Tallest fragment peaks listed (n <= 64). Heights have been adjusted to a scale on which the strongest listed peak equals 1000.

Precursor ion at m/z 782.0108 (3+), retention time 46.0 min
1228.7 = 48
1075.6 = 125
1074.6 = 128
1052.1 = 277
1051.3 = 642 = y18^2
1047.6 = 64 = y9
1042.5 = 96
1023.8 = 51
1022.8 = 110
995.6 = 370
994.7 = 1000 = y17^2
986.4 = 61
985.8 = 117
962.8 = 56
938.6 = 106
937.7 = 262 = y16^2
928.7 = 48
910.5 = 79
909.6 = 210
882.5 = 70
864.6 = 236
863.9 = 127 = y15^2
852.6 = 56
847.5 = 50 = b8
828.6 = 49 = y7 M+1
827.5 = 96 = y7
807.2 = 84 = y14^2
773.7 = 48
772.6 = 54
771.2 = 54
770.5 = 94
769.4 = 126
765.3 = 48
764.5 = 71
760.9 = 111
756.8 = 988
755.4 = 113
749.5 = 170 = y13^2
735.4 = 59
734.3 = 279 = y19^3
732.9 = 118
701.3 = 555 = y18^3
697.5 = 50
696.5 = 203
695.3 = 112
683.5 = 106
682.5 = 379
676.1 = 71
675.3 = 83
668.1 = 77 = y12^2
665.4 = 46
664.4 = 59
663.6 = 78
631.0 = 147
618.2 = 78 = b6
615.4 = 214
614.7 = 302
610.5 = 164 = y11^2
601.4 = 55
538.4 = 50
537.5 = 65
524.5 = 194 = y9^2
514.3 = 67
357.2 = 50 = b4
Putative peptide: SGVLNM(ox)NDYDGN(deam)GYYFNAGKK
Confidence: 95%
Modified residues: oxidation on M6 and deamidation on N12 | Monoisotopic mass: 2343.0114 Da | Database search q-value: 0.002 | Observed mass: 2343.011 Da

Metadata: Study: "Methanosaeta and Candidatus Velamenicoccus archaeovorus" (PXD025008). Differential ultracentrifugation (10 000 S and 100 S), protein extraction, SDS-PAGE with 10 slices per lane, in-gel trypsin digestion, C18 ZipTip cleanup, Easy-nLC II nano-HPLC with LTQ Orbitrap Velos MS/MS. Protein cleavage by trypsin. Acquisition: CID on LTQ Orbitrap Velos. Fragment m/z values are accurate only to about 0.5.